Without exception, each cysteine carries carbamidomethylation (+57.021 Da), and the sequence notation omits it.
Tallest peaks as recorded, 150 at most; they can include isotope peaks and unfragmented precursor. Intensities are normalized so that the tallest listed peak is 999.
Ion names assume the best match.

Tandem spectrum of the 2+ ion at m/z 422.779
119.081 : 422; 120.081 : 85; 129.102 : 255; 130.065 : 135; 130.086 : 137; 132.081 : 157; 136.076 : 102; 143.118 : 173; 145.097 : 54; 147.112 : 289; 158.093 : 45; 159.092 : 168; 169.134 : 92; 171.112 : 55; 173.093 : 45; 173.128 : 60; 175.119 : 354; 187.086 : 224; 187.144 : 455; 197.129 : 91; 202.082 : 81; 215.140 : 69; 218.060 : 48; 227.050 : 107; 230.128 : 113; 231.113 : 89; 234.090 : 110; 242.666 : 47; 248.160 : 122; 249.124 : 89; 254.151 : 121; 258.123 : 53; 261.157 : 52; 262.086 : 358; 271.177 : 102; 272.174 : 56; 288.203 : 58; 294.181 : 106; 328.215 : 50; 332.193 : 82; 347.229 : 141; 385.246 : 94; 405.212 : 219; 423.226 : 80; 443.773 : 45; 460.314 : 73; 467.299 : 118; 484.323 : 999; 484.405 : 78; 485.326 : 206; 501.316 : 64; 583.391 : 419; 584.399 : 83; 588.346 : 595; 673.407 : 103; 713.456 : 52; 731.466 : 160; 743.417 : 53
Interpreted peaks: 147.11 y1 +K; 248.16 y2 +T; 347.23 y3 +V; 460.31 y4 +I; 731.47 y7 +GTL; 171.11 b2 +IG; 385.25 b4 +TL; 129.10 y1-18; 130.09 y1-17; 713.46 y7-18; 254.15 b3-18; 143.12 a2
Putative peptide: IGTLIVTK 0.99
Chemical formula: C39H73N9O11 | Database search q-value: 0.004 | From protein: Protein-glutamine gamma-glutamyltransferase K (TGM1, P22735) | Position in protein: 523-530 | Observed mass: 843.543 Da | Residues whose order the peaks leave open: T3-L4

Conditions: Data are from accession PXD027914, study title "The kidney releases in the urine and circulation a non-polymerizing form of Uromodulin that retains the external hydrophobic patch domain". The sample material stems from Homo sapiens. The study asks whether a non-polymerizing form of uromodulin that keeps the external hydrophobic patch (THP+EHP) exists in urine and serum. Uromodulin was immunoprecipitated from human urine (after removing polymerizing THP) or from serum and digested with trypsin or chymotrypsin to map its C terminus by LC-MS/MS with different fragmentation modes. Sample details: material: urine; method: Orbitrap Exploris 480, FAIMS 3 compensation voltages, 180 min gradient. Protease: trypsin. Fragmentation method: HCD.